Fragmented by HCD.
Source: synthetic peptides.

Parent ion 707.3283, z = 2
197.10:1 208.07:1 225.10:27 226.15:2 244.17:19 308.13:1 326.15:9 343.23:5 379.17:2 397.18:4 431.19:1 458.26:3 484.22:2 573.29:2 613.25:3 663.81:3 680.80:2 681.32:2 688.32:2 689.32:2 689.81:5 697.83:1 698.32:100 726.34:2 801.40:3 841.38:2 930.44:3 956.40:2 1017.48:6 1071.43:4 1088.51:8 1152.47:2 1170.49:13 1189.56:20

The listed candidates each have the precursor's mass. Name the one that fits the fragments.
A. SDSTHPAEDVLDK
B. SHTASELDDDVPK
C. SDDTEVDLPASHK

B

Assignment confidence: 99%
Assigned peaks: 698.32 is precursor-H2O++, 225.10 is b2, 1189.56 is y11, 244.17 is y2, 1170.49 is b11, 326.15 is b3, 1088.51 is y10, 1017.48 is y9, 343.23 is y3, 397.18 is b4, 1071.43 is b10, 458.26 is y4, 613.25 is b6, 663.81 is y12++, 801.40 is y7, 930.44 is y8, 573.29 is y5, 956.40 is b9, 484.22 is b5, 688.32 is y6, 726.34 is b7, 841.38 is b8, 379.17 is b4-H2O, 1152.47 is b11-H2O, 226.15 is y2-H2O, 197.10 is a2, 308.13 is b3-H2O